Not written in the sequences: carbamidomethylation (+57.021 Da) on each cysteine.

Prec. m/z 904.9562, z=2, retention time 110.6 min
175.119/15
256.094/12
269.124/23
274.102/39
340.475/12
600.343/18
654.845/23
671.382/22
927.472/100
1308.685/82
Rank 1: ASDLNPGNLPVGFSQHR
Conf.: probable
Could also be: none in contention
Modified residues: none | Chemical formula: C78H121N25O25 | Monoisotopic mass: 1807.8965 Da | Share of listed intensity explained: 85% | Bonds covered: 4 of 16 | Protein match: Cytochrome c domain-containing protein (PA1941, Q9I2G3) | Residues: 102-118 | Taxon: Pseudomonas aeruginosa | Order not fixed by the main ion series: A1-D3, L4-N5, P6-L9, P10-H16
Marked peaks:
y1+: 175.12
b3-H2O+: 256.09
NPG internal: 269.12
b3+: 274.10
y12++: 654.85
y8+: 927.47
y12+: 1308.69

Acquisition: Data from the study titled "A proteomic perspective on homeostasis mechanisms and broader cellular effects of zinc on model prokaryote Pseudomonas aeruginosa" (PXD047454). The sample was sourced from Pseudomonas aeruginosa PAO1. Sample details: material: cells; medium: M9 minimal medium; time: 16 h (mid-log phase). The proteins had been digested by trypsin. The peptides were measured on Q Exactive.